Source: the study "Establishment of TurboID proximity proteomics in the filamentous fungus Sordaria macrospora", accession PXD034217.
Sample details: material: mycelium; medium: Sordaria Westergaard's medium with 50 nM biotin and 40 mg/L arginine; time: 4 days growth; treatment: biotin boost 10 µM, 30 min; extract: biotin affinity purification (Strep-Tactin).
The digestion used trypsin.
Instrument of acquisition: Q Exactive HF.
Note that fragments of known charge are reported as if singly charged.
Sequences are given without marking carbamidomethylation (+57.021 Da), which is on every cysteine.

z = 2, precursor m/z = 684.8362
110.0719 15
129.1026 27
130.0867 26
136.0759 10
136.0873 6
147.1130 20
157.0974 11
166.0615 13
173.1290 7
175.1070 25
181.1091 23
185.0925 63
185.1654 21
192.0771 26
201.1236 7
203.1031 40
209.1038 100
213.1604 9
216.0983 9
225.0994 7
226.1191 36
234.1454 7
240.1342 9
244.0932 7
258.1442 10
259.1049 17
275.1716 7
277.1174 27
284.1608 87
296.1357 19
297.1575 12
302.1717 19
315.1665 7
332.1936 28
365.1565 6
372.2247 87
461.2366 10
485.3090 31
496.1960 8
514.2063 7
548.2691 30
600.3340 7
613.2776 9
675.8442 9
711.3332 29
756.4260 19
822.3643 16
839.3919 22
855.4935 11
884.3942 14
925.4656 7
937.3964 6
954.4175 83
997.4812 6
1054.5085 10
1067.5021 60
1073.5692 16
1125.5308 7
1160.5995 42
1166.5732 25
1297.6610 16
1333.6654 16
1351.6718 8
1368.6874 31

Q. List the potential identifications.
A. TTVIDQYSEGQK, 99%

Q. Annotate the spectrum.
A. 284.1608 = b_3-H2O, 954.4175 = y_8, 185.0925 = b_2-H2O, 1067.5021 = y_9, 203.1031 = b_2, 548.2691 = y_5, 711.3332 = y_6, 332.1936 = y_3, 129.1026 = y_1-H2O, 130.0867 = y_1-NH3, 1166.5732 = y_10, 175.1070 = a_2, 839.3919 = y_7, 185.1654 = int(VI-CO), 147.1130 = y_1, 302.1717 = b_3, 822.3643 = y_7-NH3, 258.1442 = y_2-NH3, 461.2366 = y_4, 136.0759 = imm(Y), 216.0983 = int(DQ-CO), 213.1604 = int(VI), 315.1665 = y_3-NH3, 244.0932 = int(DQ), 201.1236 = int(TV), 275.1716 = y_2, 173.1290 = int(TV-CO), 937.3964 = y_8-NH3

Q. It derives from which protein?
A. Biotin carboxylase (SMACR_09567, A0A8S8ZG96), residues 902 to 913.